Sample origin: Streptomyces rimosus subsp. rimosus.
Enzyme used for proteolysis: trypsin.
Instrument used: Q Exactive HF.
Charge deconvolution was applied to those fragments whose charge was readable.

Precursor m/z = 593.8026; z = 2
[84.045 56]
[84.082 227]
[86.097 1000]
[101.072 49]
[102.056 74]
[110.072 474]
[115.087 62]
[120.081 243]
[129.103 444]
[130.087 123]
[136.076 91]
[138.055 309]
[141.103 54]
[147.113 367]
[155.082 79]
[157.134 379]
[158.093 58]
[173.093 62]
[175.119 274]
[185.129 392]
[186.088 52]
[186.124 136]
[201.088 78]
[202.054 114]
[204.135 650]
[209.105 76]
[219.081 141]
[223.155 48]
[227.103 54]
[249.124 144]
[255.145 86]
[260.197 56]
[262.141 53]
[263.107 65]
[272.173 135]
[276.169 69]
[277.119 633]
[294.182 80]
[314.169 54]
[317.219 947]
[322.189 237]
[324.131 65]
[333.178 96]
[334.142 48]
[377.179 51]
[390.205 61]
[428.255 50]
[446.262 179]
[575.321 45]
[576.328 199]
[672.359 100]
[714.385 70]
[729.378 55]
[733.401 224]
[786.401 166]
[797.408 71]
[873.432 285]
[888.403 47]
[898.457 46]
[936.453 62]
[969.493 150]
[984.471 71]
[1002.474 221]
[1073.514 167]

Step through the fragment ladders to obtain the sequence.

Precursor at m/z 593.8026 and 2+, hence neutral mass 1185.591 Da.

y ladder, starting at 19.018 for water plus a proton, read from the C-terminus:
y1 147.113: +128.095 = K
y2 262.141: +115.028 = D
y3 333.178: +71.037 = A
y4 446.262: +113.084 = L/I
y6 672.359: +226.097 = a gap (could be E + P, in either order)
y7 729.378: +57.019 = G
y8 786.401: +57.023 = G
y9 873.432: +87.031 = S
y10 1002.474: +129.042 = E
y11 1073.514: +71.040 = A
Last y ion to whole peptide (MH+): 113.08 = L/I

b series read N-terminus first; origin at a proton (1.007):
b2 185.129: +184.122 = a gap (could be A + L/I, in either order)
b3 314.169: +129.040 = E

Putting the steps together: LAESGG[226.097 Da]LADK. This is not a full sequence. L = Leu or Ile.

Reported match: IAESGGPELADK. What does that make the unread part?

Gap 226.097 -> PE (226.095)
The peptide's calculated mass is 1185.588 Da.

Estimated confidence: 99%
Peaks accounted for: 84.045 is imm E-H2O; 84.082 is imm K-NH3; 86.097 is imm L/I; 102.056 is imm E; 129.103 is y1-H2O; 130.087 is y1-NH3; 147.113 is y1; 157.134 is a2; 185.129 is b2; 262.141 is y2; 314.169 is b3; 333.178 is y3; 428.255 is y4-H2O; 446.262 is y4; 672.359 is y6; 729.378 is y7; 786.401 is y8; 873.432 is y9; 984.471 is y10-H2O; 1002.474 is y10; 1073.514 is y11